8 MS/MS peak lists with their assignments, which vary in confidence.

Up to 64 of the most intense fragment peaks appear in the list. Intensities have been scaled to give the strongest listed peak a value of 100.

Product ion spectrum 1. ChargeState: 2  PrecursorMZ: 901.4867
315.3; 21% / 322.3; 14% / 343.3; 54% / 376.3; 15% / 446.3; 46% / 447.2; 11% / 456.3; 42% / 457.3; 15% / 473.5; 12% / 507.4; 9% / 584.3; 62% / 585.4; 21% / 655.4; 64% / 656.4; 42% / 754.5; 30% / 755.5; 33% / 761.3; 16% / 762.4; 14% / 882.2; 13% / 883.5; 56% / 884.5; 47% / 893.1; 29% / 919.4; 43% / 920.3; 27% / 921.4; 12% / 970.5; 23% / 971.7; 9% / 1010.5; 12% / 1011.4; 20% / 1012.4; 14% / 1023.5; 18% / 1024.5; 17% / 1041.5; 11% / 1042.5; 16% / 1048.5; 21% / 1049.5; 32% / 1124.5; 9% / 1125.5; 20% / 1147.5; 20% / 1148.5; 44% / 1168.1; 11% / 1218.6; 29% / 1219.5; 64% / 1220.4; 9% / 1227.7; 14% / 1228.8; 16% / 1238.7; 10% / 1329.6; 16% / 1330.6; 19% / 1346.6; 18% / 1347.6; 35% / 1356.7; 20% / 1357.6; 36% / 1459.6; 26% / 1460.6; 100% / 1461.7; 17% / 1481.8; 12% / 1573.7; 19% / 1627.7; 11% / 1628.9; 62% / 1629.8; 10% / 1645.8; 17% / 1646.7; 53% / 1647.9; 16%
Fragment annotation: 315.3 a1, 343.3 b1, 446.3 y4, 447.2 y4 isotope, 456.3 b2, 457.3 b2 isotope, 584.3 b3, 585.4 b3 isotope, 655.4 b4, 754.5 b5, 761.3 y6, 883.5 b6, 919.4 y8, 920.3 y8 isotope, 970.5 b7, 1023.5 b8-H2O, 1041.5 b8, 1048.5 y9, 1147.5 y10, 1218.6 y11, 1227.7 b9, 1329.6 y12-NH3, 1346.6 y12, 1356.7 b10, 1459.6 y13, 1627.7 b13
Assignment: [TMT6plex]-ILQAVESAWEGVDR [very strong]

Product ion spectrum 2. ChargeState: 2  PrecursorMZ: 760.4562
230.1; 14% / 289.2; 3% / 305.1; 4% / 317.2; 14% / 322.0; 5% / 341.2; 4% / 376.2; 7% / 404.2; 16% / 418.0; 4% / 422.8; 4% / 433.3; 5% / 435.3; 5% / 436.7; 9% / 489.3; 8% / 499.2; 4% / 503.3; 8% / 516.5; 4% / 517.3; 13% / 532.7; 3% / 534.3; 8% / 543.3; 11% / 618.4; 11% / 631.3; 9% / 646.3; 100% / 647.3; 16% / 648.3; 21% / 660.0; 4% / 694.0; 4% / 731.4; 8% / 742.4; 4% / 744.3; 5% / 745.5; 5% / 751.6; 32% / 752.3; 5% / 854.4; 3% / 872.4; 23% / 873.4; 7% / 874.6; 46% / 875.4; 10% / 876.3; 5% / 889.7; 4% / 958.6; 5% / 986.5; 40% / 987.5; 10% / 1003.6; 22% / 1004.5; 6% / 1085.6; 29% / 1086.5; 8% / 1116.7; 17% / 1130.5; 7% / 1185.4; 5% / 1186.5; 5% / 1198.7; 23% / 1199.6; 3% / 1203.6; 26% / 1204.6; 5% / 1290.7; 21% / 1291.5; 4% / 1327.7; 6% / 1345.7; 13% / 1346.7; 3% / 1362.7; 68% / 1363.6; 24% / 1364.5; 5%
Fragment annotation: 289.2 a1, 305.1 y2-NH3, 317.2 b1, 322.0 y2, 376.2 a2, 404.2 b2, 435.3 y3, 489.3 a3, 499.2 b3-H2O, 517.3 b3, 534.3 y4, 618.4 a4, 631.3 y5-NH3, 646.3 b4, 647.3 b4 isotope, 648.3 y5, 731.4 a5, 742.4 b5-NH3, 751.6 precursor-H2O 2+, 854.4 b6-H2O, 872.4 b6, 873.4 b6 isotope, 874.6 y7, 875.4 y7 isotope, 986.5 b7, 987.5 b7 isotope, 1003.6 y8, 1004.5 y8 isotope, 1085.6 b8, 1086.5 b8 isotope, 1116.7 y9, 1198.7 b9, 1199.6 b9 isotope, 1203.6 y10, 1204.6 y10 isotope, 1327.7 b10-H2O, 1345.7 b10, 1346.7 b10 isotope
Assignment: [TMT6plex]-SSLELLNVLFR [very strong]

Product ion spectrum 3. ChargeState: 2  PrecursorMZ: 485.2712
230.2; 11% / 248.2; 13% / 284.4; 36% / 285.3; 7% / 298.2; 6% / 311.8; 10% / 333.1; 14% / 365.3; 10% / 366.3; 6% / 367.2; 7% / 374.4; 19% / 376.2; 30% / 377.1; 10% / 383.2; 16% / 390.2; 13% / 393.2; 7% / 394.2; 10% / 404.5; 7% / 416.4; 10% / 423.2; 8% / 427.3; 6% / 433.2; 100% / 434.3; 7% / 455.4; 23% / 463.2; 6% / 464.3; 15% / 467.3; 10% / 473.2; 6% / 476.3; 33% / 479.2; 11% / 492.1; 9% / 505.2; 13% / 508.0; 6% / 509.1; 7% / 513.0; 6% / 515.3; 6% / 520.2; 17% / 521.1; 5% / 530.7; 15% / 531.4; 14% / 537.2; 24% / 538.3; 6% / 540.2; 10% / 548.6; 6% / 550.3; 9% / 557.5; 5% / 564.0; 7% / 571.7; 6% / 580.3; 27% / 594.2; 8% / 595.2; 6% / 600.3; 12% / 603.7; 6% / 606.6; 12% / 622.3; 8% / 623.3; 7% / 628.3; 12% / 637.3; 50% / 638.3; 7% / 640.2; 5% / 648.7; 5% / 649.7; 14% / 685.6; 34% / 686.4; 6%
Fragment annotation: 333.1 b3, 376.2 y1, 377.1 y1 isotope, 383.2 y5 2+, 390.2 b4, 433.2 y2, 434.3 y2 isotope, 476.3 precursor-H2O 2+, 509.1 a5, 520.2 b5-NH3, 521.1 b5-NH3 isotope, 537.2 b5, 538.3 b5 isotope, 580.3 y3, 594.2 b6, 637.3 y4, 638.3 y4 isotope
Assignment: FGQGFGK[TMT6plex] [very strong]

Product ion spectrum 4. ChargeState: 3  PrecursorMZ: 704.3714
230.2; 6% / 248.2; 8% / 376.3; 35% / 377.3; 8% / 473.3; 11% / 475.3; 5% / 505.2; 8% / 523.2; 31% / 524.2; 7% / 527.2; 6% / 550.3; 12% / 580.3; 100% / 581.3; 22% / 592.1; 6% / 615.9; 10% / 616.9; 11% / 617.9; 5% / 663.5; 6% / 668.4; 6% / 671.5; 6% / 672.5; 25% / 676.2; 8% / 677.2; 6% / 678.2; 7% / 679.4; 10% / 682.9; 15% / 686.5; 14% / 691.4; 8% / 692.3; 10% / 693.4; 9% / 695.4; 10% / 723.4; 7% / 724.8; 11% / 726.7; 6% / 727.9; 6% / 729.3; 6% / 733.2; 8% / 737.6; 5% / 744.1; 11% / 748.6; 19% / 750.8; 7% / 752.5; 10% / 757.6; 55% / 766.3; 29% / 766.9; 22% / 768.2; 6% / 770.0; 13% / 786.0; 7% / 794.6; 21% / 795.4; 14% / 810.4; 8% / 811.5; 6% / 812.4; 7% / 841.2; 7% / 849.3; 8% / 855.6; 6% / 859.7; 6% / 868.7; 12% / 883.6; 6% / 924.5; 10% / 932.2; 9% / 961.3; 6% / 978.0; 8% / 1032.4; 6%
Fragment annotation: 376.3 y1, 377.3 y1 isotope, 523.2 y2, 524.2 y2 isotope, 580.3 y3, 581.3 y3 isotope, 615.9 b10 2+, 757.6 b13-H2O 2+, 766.3 b13 2+, 794.6 y5 or b14 2+, 810.4 b7, 868.7 b15 2+
Assignment: IRPGEQEQYESTIGFK[TMT6plex] [strong]

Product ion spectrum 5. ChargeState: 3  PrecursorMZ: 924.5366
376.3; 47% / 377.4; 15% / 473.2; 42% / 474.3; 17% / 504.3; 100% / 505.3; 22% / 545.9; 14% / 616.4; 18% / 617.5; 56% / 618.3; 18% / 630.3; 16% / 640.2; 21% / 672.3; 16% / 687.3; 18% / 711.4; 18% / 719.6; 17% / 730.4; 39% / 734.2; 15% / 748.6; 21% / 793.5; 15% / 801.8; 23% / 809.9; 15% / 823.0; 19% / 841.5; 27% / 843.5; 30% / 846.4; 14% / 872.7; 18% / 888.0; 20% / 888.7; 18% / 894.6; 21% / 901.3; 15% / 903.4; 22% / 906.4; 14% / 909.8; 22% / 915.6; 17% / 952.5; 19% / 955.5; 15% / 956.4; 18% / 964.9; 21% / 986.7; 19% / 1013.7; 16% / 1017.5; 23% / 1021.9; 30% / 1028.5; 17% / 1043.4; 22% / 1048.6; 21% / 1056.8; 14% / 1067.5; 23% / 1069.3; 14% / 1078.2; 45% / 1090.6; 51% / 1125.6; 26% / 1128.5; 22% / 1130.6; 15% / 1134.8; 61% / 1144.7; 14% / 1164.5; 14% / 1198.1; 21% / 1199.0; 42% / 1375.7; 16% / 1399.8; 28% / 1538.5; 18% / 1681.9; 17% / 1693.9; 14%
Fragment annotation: 376.3 y1, 377.4 y1 isotope, 473.2 b4-H2O, 474.3 b4-H2O isotope, 504.3 y2, 505.3 y2 isotope, 545.9 b7 2+, 617.5 y3, 618.3 y3 isotope, 730.4 y4, 841.5 y13 2+, 843.5 y5, 964.9 b15 2+, 1069.3 b17-H2O 2+, 1078.2 b17 2+, 1090.6 b7, 1125.6 b18-H2O 2+, 1134.8 b18 2+, 1199.0 b19 2+, 1681.9 y13
Assignment: VYVEELK[TMT6plex]PTPEGDLEILLQK[TMT6plex] [moderate]

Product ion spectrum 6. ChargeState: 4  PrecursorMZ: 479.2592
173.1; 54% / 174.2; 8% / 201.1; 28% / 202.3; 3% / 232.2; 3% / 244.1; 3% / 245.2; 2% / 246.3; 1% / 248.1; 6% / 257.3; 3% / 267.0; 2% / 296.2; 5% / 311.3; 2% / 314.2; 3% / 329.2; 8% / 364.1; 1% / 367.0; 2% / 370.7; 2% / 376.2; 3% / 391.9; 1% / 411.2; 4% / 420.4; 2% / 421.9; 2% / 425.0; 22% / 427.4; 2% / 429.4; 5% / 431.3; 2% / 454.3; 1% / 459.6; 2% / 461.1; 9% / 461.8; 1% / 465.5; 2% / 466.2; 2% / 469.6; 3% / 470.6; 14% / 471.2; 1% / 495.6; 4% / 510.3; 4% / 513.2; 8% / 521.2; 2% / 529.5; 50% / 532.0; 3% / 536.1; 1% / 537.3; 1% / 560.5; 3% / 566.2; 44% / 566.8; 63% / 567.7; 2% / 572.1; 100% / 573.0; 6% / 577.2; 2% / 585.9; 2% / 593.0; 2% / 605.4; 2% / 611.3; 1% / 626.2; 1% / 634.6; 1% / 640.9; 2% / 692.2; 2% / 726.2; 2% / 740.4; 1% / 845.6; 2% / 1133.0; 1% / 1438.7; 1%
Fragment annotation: 173.1 a2, 201.1 b2, 257.3 y2 2+, 329.2 b3, 376.2 y1, 510.3 y11 3+, 513.2 y2, 529.5 y12 3+, 560.5 y7 2+, 566.2 y13-H2O 3+, 572.1 y13 3+
Assignment: TVQGSGHQEHINIHK[TMT6plex] [very strong]

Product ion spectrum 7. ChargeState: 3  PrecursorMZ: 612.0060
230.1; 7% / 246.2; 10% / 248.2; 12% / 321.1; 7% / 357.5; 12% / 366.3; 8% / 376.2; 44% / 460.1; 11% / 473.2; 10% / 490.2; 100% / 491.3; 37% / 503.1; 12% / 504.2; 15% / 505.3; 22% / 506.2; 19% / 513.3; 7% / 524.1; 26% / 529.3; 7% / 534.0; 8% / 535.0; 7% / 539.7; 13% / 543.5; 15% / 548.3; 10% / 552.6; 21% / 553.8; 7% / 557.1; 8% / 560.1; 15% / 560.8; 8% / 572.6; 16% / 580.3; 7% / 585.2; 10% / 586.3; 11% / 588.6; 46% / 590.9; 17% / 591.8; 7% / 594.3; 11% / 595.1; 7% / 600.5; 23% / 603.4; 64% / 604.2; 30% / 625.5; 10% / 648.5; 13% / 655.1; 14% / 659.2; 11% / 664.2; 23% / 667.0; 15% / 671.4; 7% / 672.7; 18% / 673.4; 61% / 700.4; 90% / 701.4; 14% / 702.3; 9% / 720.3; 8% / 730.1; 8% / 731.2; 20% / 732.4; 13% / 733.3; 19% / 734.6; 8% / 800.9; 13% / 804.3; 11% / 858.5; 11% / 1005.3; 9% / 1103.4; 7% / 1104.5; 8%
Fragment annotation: 248.2 a3, 366.3 y4 2+, 376.2 y1, 473.2 y2-NH3, 490.2 y2, 491.3 y2 isotope, 503.1 b11 2+, 552.6 b12 2+, 557.1 a6, 585.2 b6, 586.3 y3-NH3, 603.4 y3, 604.2 y3 isotope, 625.5 y10 2+, 672.7 b14 2+, 730.1 b15 2+, 731.2 y4, 1103.4 b12
Assignment: SSTATHPPGPAVQLNK[TMT6plex] [weak]

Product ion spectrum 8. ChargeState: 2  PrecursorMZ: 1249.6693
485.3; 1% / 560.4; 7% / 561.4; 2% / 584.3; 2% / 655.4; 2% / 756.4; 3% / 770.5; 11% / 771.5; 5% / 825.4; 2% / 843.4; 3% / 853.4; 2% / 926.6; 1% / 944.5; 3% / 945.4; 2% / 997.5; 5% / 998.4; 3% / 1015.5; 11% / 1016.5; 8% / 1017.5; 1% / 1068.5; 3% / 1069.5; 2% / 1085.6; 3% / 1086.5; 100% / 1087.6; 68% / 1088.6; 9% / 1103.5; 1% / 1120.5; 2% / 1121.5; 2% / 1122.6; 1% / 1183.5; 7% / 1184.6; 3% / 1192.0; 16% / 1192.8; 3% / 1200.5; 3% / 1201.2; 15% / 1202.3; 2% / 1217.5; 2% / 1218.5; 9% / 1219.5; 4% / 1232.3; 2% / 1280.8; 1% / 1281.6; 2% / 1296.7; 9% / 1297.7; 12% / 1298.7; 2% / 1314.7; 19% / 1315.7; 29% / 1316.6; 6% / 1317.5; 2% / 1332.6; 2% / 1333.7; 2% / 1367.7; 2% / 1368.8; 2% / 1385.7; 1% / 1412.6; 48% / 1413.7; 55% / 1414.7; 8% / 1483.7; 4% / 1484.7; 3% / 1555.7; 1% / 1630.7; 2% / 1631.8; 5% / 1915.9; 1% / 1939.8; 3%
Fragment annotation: 560.4 y3, 561.4 y3 isotope, 756.4 b6, 770.5 y5, 771.5 y5 isotope, 843.4 b7, 944.5 b8, 945.4 b8 isotope, 997.5 b9-H2O, 998.4 b9-H2O isotope, 1015.5 b9, 1016.5 b9 isotope, 1068.5 b10-H2O, 1069.5 b10-H2O isotope, 1086.5 b10, 1087.6 b10 isotope, 1120.5 y9-H3PO4, 1121.5 y8, 1122.6 y8 isotope, 1183.5 b11, 1184.6 b11 isotope, 1200.5 y9-H2O, 1217.5 y10-H3PO4, 1218.5 y9, 1219.5 y9 isotope, 1297.7 y10-H2O, 1314.7 y11-H3PO4, 1315.7 y10, 1316.6 y10 isotope, 1385.7 y12-H3PO4, 1412.6 y11, 1483.7 y12, 1484.7 y12 isotope, 1630.7 b16-H3PO4, 1915.9 y18-H3PO4
Assignment: [TMT6plex]-SPAVATSTAAPPPPSS[Phospho]PLPSK[TMT6plex] [moderate] / [TMT6plex]-SPAVATSTAAPPPPS[Phospho]SPLPSK[TMT6plex] [very weak]
Localization is not certain.

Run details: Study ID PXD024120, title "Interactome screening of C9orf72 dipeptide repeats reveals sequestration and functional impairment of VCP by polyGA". Biological source: Homo sapiens. The protease here was trypsin. Peptides were fragmented with CID and the spectra were recorded on Orbitrap Fusion Lumos. The fragment scans are low resolution (about ±0.5 m/z).